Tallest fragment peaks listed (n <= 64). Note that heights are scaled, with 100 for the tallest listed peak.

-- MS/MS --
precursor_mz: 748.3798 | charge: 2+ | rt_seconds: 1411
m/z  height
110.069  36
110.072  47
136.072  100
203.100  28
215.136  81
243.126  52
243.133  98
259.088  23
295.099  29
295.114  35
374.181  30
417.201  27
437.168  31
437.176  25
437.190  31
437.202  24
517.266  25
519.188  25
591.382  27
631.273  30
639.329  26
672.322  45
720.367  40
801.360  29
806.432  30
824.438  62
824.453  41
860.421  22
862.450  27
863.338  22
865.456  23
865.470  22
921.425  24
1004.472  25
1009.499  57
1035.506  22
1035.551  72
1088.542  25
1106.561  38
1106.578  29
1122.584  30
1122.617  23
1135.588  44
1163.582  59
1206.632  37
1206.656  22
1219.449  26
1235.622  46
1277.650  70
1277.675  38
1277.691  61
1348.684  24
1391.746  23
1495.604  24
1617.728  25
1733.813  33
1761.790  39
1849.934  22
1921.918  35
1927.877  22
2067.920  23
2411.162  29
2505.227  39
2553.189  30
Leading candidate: LEMLSLHPDVAAAE, 99%
PTMs: none; Error: +4.2 ppm; Intensity explained: 31%; Bond coverage: 8 of 13; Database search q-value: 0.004; Protein match: Heparan sulfate glucosamine 3-O-sulfotransferase 1 (HS3ST1, O14792); Species: Homo sapiens; Precursor neutral mass: 1494.745 Da; Stretches of unproven order: L1-E2, S5-H7, P8-V10
Assignments: immonium H at 110.072, a2 at 215.136, b2 at 243.133, b3 at 374.181, b12^2 at 639.329, y7 at 672.322, b7-18 at 806.432, b7 at 824.438, y10 at 1009.499, y11 at 1122.584, b10 at 1135.588, b11 at 1206.632, y12-18 at 1235.622, b12 at 1277.650, b13 at 1348.684

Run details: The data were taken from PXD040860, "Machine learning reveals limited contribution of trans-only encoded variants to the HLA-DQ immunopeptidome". Sample origin: Homo sapiens. Recorded for this sample: run type: fraction series; strain: IHW09061; material: HLA-homozygous B lymphoblastoid cells; medium: RPMI with 15% fetal bovine serum and sodium pyruvate; extract: HLA-DQ-bound peptides (SPVL3 antibody affinity eluate); fraction: RP-HPLC fraction 22. Undigested sample; no protease applied. The experiment used TripleTOF 5600 as its mass spectrometer.